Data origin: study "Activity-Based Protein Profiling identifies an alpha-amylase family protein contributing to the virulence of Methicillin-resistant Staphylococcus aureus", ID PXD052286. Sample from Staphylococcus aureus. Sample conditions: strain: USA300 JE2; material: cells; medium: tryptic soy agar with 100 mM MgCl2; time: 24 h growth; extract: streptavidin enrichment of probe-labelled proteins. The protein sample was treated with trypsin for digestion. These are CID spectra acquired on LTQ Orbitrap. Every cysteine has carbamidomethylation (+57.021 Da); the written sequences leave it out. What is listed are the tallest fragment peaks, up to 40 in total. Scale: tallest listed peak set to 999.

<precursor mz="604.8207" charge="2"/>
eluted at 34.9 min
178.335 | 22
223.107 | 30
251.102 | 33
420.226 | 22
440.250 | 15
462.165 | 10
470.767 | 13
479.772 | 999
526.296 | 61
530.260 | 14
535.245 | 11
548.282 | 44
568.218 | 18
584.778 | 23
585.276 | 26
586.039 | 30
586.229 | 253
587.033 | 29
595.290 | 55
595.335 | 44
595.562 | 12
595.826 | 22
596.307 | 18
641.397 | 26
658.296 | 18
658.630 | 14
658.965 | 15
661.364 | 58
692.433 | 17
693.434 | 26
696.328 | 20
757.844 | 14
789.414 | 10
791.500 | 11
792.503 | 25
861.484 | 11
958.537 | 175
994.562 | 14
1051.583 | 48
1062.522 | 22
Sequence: SYPSLLQCLK [0.99]
Modifications: only the fixed ones
Calculated monoisotopic mass: 1207.6271 Da
Mass error: -0.2 ppm
Matched intensity: 58%
Species: Sus scrofa
Observed mass: 1207.627 Da
Assignments: y3 +CLK (420.23), y7 (861.48), y8 +P (958.54), y8^2 (479.77), b2 +SY (251.10), b7 (789.41), b9 +CL (1062.52), y8-H2O^2 (470.77), b5-H2O (530.26), a2 (223.11), prec-NH3^2 (596.31)